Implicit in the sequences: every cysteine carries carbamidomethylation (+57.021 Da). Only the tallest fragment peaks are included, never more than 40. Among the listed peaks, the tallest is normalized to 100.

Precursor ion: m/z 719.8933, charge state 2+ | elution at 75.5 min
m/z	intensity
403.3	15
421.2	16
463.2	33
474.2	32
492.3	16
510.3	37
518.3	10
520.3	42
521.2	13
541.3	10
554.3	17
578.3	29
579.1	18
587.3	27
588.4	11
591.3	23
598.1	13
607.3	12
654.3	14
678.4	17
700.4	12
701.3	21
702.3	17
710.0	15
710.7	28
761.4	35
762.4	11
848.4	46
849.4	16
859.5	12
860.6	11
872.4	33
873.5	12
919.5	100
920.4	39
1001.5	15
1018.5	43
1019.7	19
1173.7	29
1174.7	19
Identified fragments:
761.4	y_7
848.4	y_8 +S
919.5	y_9 +A
1018.5	y_10 +V
510.3	y_10^2
578.3	y_11^2 +H
421.2	b_4
520.3	b_5 +V
591.3	b_6 +A
678.4	b_7 +S
1001.5	y_10-17
403.3	b_4-18
492.3	a_5
710.7	prec-18^2
521.2	b_5 iso1
762.4	y_7 iso1
849.4	y_8 iso1
920.4	y_9 iso1
1019.7	y_10 iso1
Best candidate: LGLHVASPVFDGAR, probable
Modified residues: none; Chemical formula: C65H103N19O18; Calculated mass: 1437.7728 Da; Error: -0.6 ppm; Cleavages seen: 5 of 13; Protein's organism: Thermaerobacillus caldiproteolyticus; Neutral mass: 1437.772 Da

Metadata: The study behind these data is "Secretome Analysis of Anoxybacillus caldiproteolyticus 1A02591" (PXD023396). Taxon: Thermaerobacillus caldiproteolyticus. Recorded for this sample: strain: 1A02591; material: culture supernatant (secretome); medium: casein medium (0.3% casein, 0.2% yeast extract, artificial seawater, pH 7.5); time: 12 h growth at 55°C; extract: TCA/acetone precipitated proteins, trypsin digest; genome: JAEILW000000000. enzyme=trypsin. How were the spectra acquired? On LTQ Orbitrap Elite, using CID. Fragments were measured at unit resolution, so match them within 0.5 m/z.